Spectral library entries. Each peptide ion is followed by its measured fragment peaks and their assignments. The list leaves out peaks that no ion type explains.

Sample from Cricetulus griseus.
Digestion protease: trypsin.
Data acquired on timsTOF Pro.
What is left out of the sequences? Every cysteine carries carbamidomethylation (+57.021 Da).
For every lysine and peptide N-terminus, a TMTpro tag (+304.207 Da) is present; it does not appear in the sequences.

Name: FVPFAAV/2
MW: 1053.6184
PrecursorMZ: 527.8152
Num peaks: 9
118.088 15 y1
120.081 18 immonium F
189.125 2 y2
305.213 4 cleaved tag
424.287 15 a1
452.282 54 b1
523.354 12 a2
551.350 100 b2
795.471 9 b4
Reliability: 95%

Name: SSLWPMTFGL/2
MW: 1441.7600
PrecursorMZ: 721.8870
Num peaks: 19
120.082 43 immonium F
159.093 60 immonium W
201.107 22 int PM-CO
229.100 3 int PM
312.139 9 int PMT-H2O
330.149 5 int PMT
392.250 6 b1
461.266 4 b2-H2O
479.278 16 b2
564.368 14 a3
574.352 9 b3-H2O
592.360 55 b3
665.331 7 y6
750.447 29 a4
760.435 3 b4-H2O
778.439 100 b4
1006.533 7 b6
1089.565 2 b7-H2O
1107.587 2 b7
Reliability: 99%

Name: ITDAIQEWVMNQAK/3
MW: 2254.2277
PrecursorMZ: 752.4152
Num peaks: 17
159.092 100 immonium W
305.214 5 cleaved tag
418.306 9 b1
451.318 20 y1
519.338 4 b2
522.355 21 y2
633.384 5 y3-NH3
634.367 10 b3
650.416 14 y3
705.409 53 b4
747.426 4 y4-NH3
764.459 19 y4
818.494 46 b5
878.475 4 y5-NH3
895.496 23 y5
946.556 6 b6
1075.596 45 b7
Reliability: 99%